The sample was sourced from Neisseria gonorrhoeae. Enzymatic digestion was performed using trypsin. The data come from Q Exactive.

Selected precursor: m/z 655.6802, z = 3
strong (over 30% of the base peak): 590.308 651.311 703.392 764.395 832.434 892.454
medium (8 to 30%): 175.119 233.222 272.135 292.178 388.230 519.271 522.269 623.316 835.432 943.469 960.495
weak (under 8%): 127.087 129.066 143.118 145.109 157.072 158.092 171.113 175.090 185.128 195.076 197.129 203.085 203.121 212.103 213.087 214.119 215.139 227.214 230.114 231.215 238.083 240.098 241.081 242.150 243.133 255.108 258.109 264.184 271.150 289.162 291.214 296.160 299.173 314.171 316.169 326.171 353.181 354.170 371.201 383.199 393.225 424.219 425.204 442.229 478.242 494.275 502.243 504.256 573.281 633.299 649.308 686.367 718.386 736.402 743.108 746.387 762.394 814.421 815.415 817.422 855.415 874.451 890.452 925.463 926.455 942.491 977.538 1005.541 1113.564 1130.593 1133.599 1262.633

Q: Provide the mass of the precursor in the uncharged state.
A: Taking the proton mass 1.00728 off the m/z and then multiplying by 3 gives 1964.019 Da.

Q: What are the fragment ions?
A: 129.07: internal-AG | 143.12: internal-GL-CO | 145.11: whole tag | 158.09: y1-NH3 | 171.11: internal-GL | 175.09: internal-AM-CO | 175.12: y1 | 185.13: internal-IA | 203.09: internal-AM | 214.12: internal-VN | 215.14: internal-EI-CO | 230.11: internal-QE-CO | 240.10: internal-QE-H2O | 242.15: internal-LQ | 243.13: internal-EI | 258.11: internal-QE | 264.18: a1 | 271.15: y2-H2O | 272.14: y2-NH3 | 289.16: y2 | 292.18: b1 | 296.16: internal-EIA-H2O | 299.17: internal-GLQ | 314.17: internal-EIA | 316.17: internal-IAM | 371.20: y3-NH3 | 388.23: y3 | 393.23: b2 | 442.23: internal-QEIA | 494.28: a3 | 502.24: y4-NH3 | 504.26: b3-H2O | 519.27: y4 | 522.27: b3 | 573.28: y5-NH3 | 590.31: y5 | 623.32: a4 | 633.30: b4-H2O | 651.31: b4 | 686.37: y6-NH3 | 703.39: y6 | 736.40: a5 | 746.39: b5-H2O | 764.40: b5 | 814.42: y7-H2O | 815.42: y7-NH3 | 817.42: b6-H2O | 832.43: y7 | 835.43: b6 | 874.45: b7-H2O | 892.45: b7 | 942.49: y8-H2O | 943.47: y8-NH3 | 960.50: y8 | 977.54: a8 | 1005.54: b8 | 1113.56: y10-NH3 | 1130.59: y10 | 1133.60: b9 | 1262.63: b10

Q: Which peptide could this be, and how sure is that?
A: [iTRAQ4plex]-FTEEIAGLQEIAMVNR, probability 99%

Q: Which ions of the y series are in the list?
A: y1, y2, y3, y4, y5, y6, y7, y8 and y10.

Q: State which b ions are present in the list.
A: b1, b2, b3, b4, b5, b6, b7, b8, b9 and b10.

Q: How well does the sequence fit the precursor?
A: Compared with the calculated m/z (655.6792), the error amounts to +1.5 ppm.